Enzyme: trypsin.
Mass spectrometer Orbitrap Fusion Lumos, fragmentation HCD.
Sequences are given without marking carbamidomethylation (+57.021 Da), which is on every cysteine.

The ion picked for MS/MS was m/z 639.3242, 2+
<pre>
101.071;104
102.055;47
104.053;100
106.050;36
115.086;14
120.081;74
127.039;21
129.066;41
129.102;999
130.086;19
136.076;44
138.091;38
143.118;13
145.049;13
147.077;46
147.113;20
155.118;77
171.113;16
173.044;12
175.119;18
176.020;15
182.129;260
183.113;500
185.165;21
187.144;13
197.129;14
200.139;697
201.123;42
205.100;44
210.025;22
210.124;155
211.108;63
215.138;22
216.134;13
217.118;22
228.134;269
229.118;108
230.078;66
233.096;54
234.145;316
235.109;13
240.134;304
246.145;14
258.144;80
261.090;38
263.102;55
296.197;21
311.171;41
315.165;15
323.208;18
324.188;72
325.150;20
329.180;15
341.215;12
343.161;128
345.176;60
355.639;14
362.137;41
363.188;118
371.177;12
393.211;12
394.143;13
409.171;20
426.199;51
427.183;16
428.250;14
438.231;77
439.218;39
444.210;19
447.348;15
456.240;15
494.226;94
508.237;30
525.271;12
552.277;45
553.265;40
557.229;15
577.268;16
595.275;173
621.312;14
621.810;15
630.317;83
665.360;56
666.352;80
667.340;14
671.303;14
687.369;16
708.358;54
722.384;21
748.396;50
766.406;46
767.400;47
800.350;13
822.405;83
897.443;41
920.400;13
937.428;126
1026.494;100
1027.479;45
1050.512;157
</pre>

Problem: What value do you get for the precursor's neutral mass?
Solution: 1276.634 Da, where the mass equals 2 times (m/z − 1.00728).

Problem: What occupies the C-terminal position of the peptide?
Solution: Residue: serine (S).

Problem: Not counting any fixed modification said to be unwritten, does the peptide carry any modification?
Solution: No modifications to list.

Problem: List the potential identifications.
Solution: QVLDNLTMEKS (99%)

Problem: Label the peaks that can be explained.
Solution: 101.071 a1 | 102.055 E immonium | 104.053 M immonium | 106.050 y1 | 187.144 LT-CO internal | 197.129 LT-H2O internal | 200.139 a2 | 201.123 LD-CO internal | 205.100 TM-CO internal | 210.124 b2-H2O | 211.108 b2-NH3 | 215.138 LT internal | 216.134 y2-H2O | 217.118 y2-NH3 | 228.134 b2 | 229.118 LD internal | 230.078 DN internal | 233.096 TM internal | 234.145 y2 | 240.134 EK-H2O internal | 258.144 EK internal | 261.090 ME internal | 311.171 NLT-H2O internal | 323.208 b3-H2O | 324.188 b3-NH3 | 329.180 NLT internal | 341.215 b3 | 343.161 LDN internal | 345.176 y3-H2O | 362.137 TME internal | 363.188 y3 | 428.250 a4 | 438.231 b4-H2O | 439.218 b4-NH3 | 444.210 DNLT internal | 456.240 b4 | 494.226 y4 | 552.277 b5-H2O | 553.265 b5-NH3 | 577.268 y5-H2O | 595.275 y5 | 630.317 p-H2O 2+ | 665.360 b6-H2O | 666.352 b6-NH3 | 708.358 y6 | 766.406 b7-H2O | 767.400 b7-NH3 | 822.405 y7 | 897.443 b8-H2O | 920.400 y8-NH3 | 937.428 y8 | 1026.494 b9-H2O | 1027.479 b9-NH3 | 1050.512 y9

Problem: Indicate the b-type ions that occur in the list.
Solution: b2, b3 and b4.

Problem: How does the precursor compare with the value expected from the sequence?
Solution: Computed m/z 639.3239, giving +0.4 ppm error.

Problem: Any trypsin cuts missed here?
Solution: Yes; the enzyme missed 1, after K10.